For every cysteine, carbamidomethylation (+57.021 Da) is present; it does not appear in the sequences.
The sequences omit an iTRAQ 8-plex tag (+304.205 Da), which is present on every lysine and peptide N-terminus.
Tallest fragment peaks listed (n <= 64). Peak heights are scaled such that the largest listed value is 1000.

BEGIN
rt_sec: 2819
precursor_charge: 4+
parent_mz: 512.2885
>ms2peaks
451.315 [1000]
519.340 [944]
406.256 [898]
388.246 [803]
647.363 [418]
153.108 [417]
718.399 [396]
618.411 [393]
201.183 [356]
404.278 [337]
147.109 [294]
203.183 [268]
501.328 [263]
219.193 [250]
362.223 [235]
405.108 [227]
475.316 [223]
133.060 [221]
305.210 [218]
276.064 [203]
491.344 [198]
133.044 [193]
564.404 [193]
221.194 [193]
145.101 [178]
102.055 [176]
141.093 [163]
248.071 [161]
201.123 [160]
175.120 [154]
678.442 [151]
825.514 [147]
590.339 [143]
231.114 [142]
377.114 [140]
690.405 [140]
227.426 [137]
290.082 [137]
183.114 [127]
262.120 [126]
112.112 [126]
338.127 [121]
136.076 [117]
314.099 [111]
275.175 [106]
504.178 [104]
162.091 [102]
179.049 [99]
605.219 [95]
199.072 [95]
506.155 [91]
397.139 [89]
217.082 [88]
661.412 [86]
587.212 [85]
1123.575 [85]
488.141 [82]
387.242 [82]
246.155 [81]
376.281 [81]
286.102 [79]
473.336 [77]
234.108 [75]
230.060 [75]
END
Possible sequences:
- TIVTNCEVFNLK [99%]
Modifications: only the fixed ones
Formula: C77[13C]14H152N22[15N]2O26S
Explained intensity: 35%
Cleavages seen: 7 of 11
Residues the ladder does not order: T4-V8
Explained peaks: 451.315: y(1); 519.340: b(2); 406.256: b(1); 618.411: b(3); 501.328: b(2)-H2O; 305.210: cleaved tag; 491.344: a(2); 133.044: imm(C(cam)); 564.404: y(2); 102.055: imm(E); 678.442: y(3); 825.514: y(4); 661.412: y(3)-NH3

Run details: The sample comes from Capra hircus. Sample details: strain: Anhui white goat; material: ovary; itraq mix: prepubertal and pubertal ovaries. Digested with trypsin. Mass spectrometer: Q Exactive HF.